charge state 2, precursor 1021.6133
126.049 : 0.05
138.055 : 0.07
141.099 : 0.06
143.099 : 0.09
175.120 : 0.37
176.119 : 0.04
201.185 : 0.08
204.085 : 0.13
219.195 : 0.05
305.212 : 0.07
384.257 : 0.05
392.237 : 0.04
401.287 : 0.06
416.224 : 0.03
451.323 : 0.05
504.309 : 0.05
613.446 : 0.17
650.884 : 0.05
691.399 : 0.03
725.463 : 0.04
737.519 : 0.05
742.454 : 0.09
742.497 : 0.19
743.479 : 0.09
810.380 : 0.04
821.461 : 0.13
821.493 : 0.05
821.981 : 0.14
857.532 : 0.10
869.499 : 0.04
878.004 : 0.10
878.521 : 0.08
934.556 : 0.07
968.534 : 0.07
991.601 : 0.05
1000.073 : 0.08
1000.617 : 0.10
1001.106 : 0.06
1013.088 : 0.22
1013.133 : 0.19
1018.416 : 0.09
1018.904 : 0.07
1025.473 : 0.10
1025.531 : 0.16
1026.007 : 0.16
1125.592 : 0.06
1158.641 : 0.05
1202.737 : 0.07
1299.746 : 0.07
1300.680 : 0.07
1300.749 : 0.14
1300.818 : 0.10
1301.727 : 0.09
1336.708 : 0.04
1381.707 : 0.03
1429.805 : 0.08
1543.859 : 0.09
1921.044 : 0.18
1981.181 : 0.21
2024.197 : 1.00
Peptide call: (+304.21)-K(+304.21)YREDELVILR (prob. 0.98)
Modified residues: an iTRAQ 8-plex tag on the N-terminus and an iTRAQ 8-plex tag on K1
Elemental formula: C78[13C]14H156N24[15N]2O25
Precursor mass error: -1.2 ppm
Intensity explained: 30%
Backbone bonds with an ion: 6 of 10
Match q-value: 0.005
Identified fragments: 175.12 = y1+; 1013.09 = prec-NH3++; 742.50 = y6+; 613.45 = y5+; 1300.75 = b5+; 821.46 = b8++; 878.00 = b9++; 1429.81 = b6+; 305.21 = intact tag; 968.53 = y8-H2O+; 934.56 = b10++; 401.29 = y3+; 737.52 = b1+; 650.88 = b5++; 384.26 = y3-NH3+; 869.50 = b9-NH3++; 725.46 = y6-NH3+

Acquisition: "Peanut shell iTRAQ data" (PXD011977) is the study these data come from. This sample is of Arachis hypogaea origin. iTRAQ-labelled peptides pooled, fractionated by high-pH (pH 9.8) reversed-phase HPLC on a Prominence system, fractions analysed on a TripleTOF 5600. Sample conditions: run type: fraction series; material: shell; extract: high-pH reversed-phase peptide fraction; itraq channels: mixed treatment conditions. Protein cleavage by trypsin. MS/MS acquired on TripleTOF 5600.